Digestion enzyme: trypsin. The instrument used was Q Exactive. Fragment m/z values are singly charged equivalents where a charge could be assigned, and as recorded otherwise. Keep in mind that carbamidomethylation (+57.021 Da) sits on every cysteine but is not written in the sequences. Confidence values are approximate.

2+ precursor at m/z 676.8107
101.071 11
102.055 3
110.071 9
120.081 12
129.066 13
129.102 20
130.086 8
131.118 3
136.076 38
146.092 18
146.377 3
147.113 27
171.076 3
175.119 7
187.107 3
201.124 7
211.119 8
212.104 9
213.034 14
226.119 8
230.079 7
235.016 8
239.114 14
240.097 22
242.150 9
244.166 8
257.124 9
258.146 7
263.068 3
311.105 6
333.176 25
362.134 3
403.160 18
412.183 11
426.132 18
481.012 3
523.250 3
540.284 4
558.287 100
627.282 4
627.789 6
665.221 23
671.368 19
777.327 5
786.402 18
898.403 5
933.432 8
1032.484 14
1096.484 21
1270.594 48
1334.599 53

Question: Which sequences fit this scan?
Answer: QQYM(ox)DLPQGEK, probability 99%

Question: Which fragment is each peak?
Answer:
| m/z | ion |
|---|---|
| 101.071 | a1 |
| 102.055 | Imm-E |
| 129.102 | y1-H2O |
| 130.086 | y1-NH3 |
| 136.076 | Imm-Y |
| 147.113 | y1 |
| 226.119 | internal PQ |
| 239.114 | b2-H2O |
| 240.097 | b2-NH3 |
| 257.124 | b2 |
| 258.146 | y2-H2O |
| 263.068 | internal M(ox)D |
| 311.105 | internal YM(ox) |
| 333.176 | y3 |
| 403.160 | b3-NH3 |
| 412.183 | internal PQGE |
| 426.132 | internal YM(ox)D |
| 558.287 | y5 |
| 665.221 | b5-NH3 |
| 671.368 | y6 |
| 777.327 | b6-H2O |
| 786.402 | y7 |
| 933.432 | y8 |
| 1096.484 | y9 |